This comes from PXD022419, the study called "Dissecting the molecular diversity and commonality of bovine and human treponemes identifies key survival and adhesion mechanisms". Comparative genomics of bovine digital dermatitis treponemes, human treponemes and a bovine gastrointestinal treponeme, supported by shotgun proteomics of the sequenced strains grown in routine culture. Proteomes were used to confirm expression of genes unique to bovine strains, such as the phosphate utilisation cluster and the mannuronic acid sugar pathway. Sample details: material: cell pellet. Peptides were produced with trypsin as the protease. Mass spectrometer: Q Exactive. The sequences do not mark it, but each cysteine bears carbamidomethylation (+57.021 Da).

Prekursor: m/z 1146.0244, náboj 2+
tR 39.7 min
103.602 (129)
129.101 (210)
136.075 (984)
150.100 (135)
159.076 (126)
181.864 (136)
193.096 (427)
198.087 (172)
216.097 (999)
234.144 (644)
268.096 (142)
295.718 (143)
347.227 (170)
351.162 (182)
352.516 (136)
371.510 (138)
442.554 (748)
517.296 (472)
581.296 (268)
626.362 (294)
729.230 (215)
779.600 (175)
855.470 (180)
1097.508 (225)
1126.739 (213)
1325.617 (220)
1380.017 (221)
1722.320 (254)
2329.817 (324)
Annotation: 234.144 y2; 347.227 y3; 581.296 y5; 159.076 b2; 216.097 b3; 129.101 y1-H2O; 517.296 y5-CH4SO; 198.087 b3-H2O; 136.075 Imm-Y
Shortlist:
- SAGYNTSSQATGASAENISM[+15.9949]ISK	60%